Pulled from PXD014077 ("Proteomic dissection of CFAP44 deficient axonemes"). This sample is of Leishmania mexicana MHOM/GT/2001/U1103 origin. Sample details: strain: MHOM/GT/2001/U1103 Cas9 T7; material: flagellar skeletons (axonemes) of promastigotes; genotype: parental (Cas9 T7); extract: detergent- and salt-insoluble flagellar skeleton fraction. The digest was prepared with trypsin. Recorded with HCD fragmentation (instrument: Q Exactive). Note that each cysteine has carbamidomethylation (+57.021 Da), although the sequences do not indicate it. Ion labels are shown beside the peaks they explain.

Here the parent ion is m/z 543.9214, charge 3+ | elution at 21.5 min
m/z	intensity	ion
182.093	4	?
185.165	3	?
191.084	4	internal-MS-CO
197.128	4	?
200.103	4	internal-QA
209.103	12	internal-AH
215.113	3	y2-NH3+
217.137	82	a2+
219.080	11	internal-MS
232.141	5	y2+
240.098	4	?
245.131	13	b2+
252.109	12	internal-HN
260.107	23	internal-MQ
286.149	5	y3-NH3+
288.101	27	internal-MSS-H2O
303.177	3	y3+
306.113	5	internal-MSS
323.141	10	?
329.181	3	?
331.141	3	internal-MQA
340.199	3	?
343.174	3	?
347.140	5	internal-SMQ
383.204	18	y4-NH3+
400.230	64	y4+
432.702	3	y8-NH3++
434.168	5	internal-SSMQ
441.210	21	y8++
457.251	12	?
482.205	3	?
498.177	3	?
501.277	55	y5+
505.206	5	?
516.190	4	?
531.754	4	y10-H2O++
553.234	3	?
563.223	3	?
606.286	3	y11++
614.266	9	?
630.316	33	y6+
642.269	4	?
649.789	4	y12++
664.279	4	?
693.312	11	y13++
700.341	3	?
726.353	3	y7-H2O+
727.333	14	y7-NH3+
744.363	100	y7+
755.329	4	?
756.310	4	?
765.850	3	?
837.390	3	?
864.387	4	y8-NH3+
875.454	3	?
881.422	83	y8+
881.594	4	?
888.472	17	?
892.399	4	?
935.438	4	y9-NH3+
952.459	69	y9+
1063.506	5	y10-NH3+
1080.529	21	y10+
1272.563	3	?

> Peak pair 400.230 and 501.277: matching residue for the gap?
Observed 101.047, residue mass 101.048, matched to threonine (T).

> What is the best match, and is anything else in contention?
LMSSMQAHNETPAGR (prob. 99%)

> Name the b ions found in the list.
b2.

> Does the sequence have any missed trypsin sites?
The peptide contains none.

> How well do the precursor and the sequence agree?
Calculation gives m/z 543.9206, hence an error of +1.5 ppm.

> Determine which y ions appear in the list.
y2, y3, y4, y5, y6, y7, y8, y9, y10, y11, y12 and y13.